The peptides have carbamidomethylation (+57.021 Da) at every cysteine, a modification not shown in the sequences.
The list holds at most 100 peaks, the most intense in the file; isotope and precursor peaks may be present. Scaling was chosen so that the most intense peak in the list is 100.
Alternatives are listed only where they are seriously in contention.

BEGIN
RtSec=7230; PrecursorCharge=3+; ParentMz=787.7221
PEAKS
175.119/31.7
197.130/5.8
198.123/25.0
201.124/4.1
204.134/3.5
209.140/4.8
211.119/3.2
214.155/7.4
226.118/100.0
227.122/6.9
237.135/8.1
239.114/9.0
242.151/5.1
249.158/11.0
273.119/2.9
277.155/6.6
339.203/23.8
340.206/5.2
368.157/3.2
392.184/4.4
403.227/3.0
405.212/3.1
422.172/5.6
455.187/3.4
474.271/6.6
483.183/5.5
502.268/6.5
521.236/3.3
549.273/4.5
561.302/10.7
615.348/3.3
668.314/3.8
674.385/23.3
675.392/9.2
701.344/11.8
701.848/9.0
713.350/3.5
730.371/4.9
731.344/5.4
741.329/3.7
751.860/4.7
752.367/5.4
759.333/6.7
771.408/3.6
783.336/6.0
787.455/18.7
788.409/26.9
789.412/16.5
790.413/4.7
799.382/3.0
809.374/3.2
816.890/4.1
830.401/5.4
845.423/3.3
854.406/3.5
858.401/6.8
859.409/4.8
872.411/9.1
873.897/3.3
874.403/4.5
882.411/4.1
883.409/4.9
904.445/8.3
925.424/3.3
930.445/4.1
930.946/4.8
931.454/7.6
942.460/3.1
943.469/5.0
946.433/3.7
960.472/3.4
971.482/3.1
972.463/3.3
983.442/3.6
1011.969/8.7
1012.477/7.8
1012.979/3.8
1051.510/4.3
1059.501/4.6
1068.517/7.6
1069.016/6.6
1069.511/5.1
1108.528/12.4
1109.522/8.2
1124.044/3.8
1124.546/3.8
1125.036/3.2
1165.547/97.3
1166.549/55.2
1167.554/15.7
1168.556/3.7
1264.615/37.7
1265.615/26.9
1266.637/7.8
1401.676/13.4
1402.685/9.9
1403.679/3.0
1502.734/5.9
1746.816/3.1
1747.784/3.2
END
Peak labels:
175.12 y1 +R
403.23 y3 +LD
474.27 y4 +A
561.30 y5 +S
674.39 y6 +L
904.45 y8 +DD
1051.51 y9 +F
1108.53 y10 +G
1165.55 y11 +G
1264.62 y12 +V
1401.68 y13 +H
701.34 y13^2+
1502.73 y14 +T
751.86 y14^2+
1746.82 y16 +DE
873.90 y16^2+
930.45 y17^2+ +I
1011.97 y18^2+ +Y
1068.52 y19^2+ +I
226.12 b2 +PQ
339.20 b3 +I
502.27 b4 +Y
615.35 b5 +I
730.37 b6 +D
960.47 b8 +ET
549.27 b9^2+ +H
273.12 y2-NH3
771.41 y7-H2O
1059.50 y19-H2O^2+
713.35 b6-NH3
942.46 b8-H2O
198.12 a2
201.12 int(LS)
209.14 int(HV-CO)
211.12 int(TH-CO)
214.16 int(QI-CO)
237.14 int(HV)
239.11 int(TH)
242.15 int(QI)
249.16 int(IY-CO)
277.16 int(IY)
368.16 int(ETH)
392.18 int(YID)
405.21 int(QIY)
483.18 int(DETH)
227.12 b2 iso1
340.21 b3 iso1
675.39 y6 iso1
701.85 y13^2+ iso1
752.37 y14^2+ iso1
874.40 y16^2+ iso1
930.95 y17^2+ iso1
931.45 y17^2+ iso2
1012.48 y18^2+ iso1
1012.98 y18^2+ iso2
1069.02 y19^2+ iso1
1069.51 y19^2+ iso2
1109.52 y10 iso1
1166.55 y11 iso1
1167.55 y11 iso2
1168.56 y11 iso3
1265.62 y12 iso1
1402.69 y13 iso1
1403.68 y13 iso2
Plausible peptides:
- PQIYIDETHVGGFDDLSALDR, 90%
Elemental formula: C104H157N27O36
Monoisotopic mass: 2360.1285 Da
Error: +6.8 ppm
Share of listed intensity explained: 78%
Bond coverage: 17 of 20
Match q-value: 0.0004
Protein match: Glutaredoxin (grxC, Q1LRT8)
Observed mass: 2360.144 Da
Residues the ladder does not order: P1-Q2, L19-D20

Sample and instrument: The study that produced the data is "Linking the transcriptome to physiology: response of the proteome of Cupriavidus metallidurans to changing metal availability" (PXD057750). Species sampled: Cupriavidus metallidurans CH34. Proteins were digested with trypsin. Instrument: Orbitrap Exploris 480 (fragmentation by HCD).